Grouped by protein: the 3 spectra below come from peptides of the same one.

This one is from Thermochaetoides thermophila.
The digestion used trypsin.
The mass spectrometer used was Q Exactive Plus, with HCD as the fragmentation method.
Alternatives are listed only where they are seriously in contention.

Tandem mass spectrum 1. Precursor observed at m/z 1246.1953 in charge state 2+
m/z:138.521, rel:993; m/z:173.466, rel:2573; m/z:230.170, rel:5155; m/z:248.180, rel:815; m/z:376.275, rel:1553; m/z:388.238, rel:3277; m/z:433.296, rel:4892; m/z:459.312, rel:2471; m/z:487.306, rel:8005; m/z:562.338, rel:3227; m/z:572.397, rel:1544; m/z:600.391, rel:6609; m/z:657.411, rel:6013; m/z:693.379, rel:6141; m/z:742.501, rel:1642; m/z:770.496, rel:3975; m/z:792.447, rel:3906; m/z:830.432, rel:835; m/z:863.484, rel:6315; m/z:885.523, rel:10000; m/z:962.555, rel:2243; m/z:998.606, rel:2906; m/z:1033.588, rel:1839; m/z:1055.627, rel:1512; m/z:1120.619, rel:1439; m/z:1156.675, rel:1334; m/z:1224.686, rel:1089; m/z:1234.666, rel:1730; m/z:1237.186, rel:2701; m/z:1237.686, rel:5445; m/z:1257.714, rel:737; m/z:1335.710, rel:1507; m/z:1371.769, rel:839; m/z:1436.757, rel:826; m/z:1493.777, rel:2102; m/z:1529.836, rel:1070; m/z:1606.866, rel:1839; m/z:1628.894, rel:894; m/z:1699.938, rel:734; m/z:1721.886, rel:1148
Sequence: (tmt)-GTVIGIDLGTTNSAVAVMEGK(tmt) - very high
Peak annotations:
m/z:138.521, rel:993, ion:?; m/z:173.466, rel:2573, ion:?; m/z:230.170, rel:5155, ion:whole tag; m/z:248.180, rel:815, ion:?; m/z:376.275, rel:1553, ion:y1; m/z:388.238, rel:3277, ion:b2; m/z:433.296, rel:4892, ion:y2; m/z:459.312, rel:2471, ion:a3; m/z:487.306, rel:8005, ion:b3; m/z:562.338, rel:3227, ion:y3; m/z:572.397, rel:1544, ion:a4; m/z:600.391, rel:6609, ion:b4; m/z:657.411, rel:6013, ion:b5; m/z:693.379, rel:6141, ion:y4; m/z:742.501, rel:1642, ion:a6; m/z:770.496, rel:3975, ion:b6; m/z:792.447, rel:3906, ion:y5; m/z:830.432, rel:835, ion:?; m/z:863.484, rel:6315, ion:y6; m/z:885.523, rel:10000, ion:b7; m/z:962.555, rel:2243, ion:y7; m/z:998.606, rel:2906, ion:b8; m/z:1033.588, rel:1839, ion:y8; m/z:1055.627, rel:1512, ion:b9; m/z:1120.619, rel:1439, ion:y9; m/z:1156.675, rel:1334, ion:b10; m/z:1224.686, rel:1089, ion:?; m/z:1234.666, rel:1730, ion:y10; m/z:1237.186, rel:2701, ion:precursor-H2O++; m/z:1237.686, rel:5445, ion:precursor-NH3++; m/z:1257.714, rel:737, ion:b11; m/z:1335.710, rel:1507, ion:y11; m/z:1371.769, rel:839, ion:b12; m/z:1436.757, rel:826, ion:y12; m/z:1493.777, rel:2102, ion:y13; m/z:1529.836, rel:1070, ion:b14; m/z:1606.866, rel:1839, ion:y14; m/z:1628.894, rel:894, ion:b15; m/z:1699.938, rel:734, ion:b16; m/z:1721.886, rel:1148, ion:y15

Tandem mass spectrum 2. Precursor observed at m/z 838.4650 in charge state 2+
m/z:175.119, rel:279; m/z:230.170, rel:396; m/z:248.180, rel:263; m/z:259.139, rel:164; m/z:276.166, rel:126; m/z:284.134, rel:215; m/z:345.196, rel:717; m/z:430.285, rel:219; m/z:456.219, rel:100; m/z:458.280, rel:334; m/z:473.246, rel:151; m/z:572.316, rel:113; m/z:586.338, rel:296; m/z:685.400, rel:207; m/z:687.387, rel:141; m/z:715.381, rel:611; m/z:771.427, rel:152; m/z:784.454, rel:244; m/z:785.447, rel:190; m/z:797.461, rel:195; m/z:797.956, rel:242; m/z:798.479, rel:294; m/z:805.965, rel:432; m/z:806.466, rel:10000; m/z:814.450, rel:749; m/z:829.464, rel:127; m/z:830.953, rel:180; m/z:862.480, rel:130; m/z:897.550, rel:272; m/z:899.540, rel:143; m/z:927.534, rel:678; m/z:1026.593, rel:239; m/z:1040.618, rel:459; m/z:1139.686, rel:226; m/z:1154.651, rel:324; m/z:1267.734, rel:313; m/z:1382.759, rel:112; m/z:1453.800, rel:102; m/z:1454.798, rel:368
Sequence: (tmt)-DIQEVILVGGM(ox)TR - very high
Peak annotations:
m/z:175.119, rel:279, ion:y1; m/z:230.170, rel:396, ion:whole tag; m/z:248.180, rel:263, ion:?; m/z:259.139, rel:164, ion:y2-NH3; m/z:276.166, rel:126, ion:y2; m/z:284.134, rel:215, ion:?; m/z:345.196, rel:717, ion:b1; m/z:430.285, rel:219, ion:a2; m/z:456.219, rel:100, ion:?; m/z:458.280, rel:334, ion:b2; m/z:473.246, rel:151, ion:y5-CH4SO; m/z:572.316, rel:113, ion:y6-CH4SO; m/z:586.338, rel:296, ion:b3; m/z:685.400, rel:207, ion:y7-CH4SO; m/z:687.387, rel:141, ion:a4; m/z:715.381, rel:611, ion:b4; m/z:771.427, rel:152, ion:?; m/z:784.454, rel:244, ion:?; m/z:785.447, rel:190, ion:?; m/z:797.461, rel:195, ion:?; m/z:797.956, rel:242, ion:?; m/z:798.479, rel:294, ion:y8-CH4SO; m/z:805.965, rel:432, ion:?; m/z:806.466, rel:10000, ion:precursor-CH4SO++; m/z:814.450, rel:749, ion:b5; m/z:829.464, rel:127, ion:precursor-H2O++; m/z:830.953, rel:180, ion:?; m/z:862.480, rel:130, ion:y8; m/z:897.550, rel:272, ion:y9-CH4SO; m/z:899.540, rel:143, ion:a6; m/z:927.534, rel:678, ion:b6; m/z:1026.593, rel:239, ion:y10-CH4SO; m/z:1040.618, rel:459, ion:b7; m/z:1139.686, rel:226, ion:b8; m/z:1154.651, rel:324, ion:y11-CH4SO; m/z:1267.734, rel:313, ion:y12-CH4SO; m/z:1382.759, rel:112, ion:b11-H2O; m/z:1453.800, rel:102, ion:?; m/z:1454.798, rel:368, ion:?

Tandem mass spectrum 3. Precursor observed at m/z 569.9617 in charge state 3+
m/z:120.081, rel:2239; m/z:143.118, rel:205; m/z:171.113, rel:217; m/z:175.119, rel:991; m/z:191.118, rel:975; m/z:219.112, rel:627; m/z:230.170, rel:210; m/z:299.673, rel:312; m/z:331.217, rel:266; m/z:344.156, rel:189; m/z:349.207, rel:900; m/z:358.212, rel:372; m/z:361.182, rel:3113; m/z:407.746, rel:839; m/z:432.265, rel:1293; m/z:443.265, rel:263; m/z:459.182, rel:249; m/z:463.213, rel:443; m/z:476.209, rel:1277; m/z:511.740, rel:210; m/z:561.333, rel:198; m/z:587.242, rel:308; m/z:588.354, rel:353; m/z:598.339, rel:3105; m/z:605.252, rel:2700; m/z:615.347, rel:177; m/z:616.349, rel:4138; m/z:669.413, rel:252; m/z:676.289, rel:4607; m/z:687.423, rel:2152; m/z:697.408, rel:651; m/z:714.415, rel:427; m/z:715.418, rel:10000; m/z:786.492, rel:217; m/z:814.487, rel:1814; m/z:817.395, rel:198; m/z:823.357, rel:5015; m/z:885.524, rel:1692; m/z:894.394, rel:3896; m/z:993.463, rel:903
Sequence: (tmt)-TTPSVVAFAEDGER - very high
Peak annotations:
m/z:120.081, rel:2239, ion:immonium F; m/z:143.118, rel:205, ion:int VA-CO; m/z:171.113, rel:217, ion:int VA; m/z:175.119, rel:991, ion:y1; m/z:191.118, rel:975, ion:int AF-CO; m/z:219.112, rel:627, ion:int AF; m/z:230.170, rel:210, ion:whole tag; m/z:299.673, rel:312, ion:?; m/z:331.217, rel:266, ion:b1; m/z:344.156, rel:189, ion:y3-NH3; m/z:349.207, rel:900, ion:?; m/z:358.212, rel:372, ion:?; m/z:361.182, rel:3113, ion:y3; m/z:407.746, rel:839, ion:?; m/z:432.265, rel:1293, ion:b2; m/z:443.265, rel:263, ion:?; m/z:459.182, rel:249, ion:y4-NH3; m/z:463.213, rel:443, ion:?; m/z:476.209, rel:1277, ion:y4; m/z:511.740, rel:210, ion:?; m/z:561.333, rel:198, ion:?; m/z:587.242, rel:308, ion:y5-H2O; m/z:588.354, rel:353, ion:a4; m/z:598.339, rel:3105, ion:b4-H2O; m/z:605.252, rel:2700, ion:y5; m/z:615.347, rel:177, ion:?; m/z:616.349, rel:4138, ion:b4; m/z:669.413, rel:252, ion:?; m/z:676.289, rel:4607, ion:y6; m/z:687.423, rel:2152, ion:a5; m/z:697.408, rel:651, ion:b5-H2O; m/z:714.415, rel:427, ion:?; m/z:715.418, rel:10000, ion:b5; m/z:786.492, rel:217, ion:a6; m/z:814.487, rel:1814, ion:b6; m/z:817.395, rel:198, ion:?; m/z:823.357, rel:5015, ion:y7; m/z:885.524, rel:1692, ion:b7; m/z:894.394, rel:3896, ion:y8; m/z:993.463, rel:903, ion:y9

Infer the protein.
Iron-sulfur cluster biogenesis chaperone, mitochondrial (CTHT_0033740, G0S5V3, Chaetomium thermophilum).

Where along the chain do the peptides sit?
GTVIGIDLGTTNSAVAVMEGK (41-61), TTPSVVAFAEDGER (74-87), DIQEVILVGGMTR (367-379).

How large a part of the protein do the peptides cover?
Sequence coverage: 48/663 residues, 7%.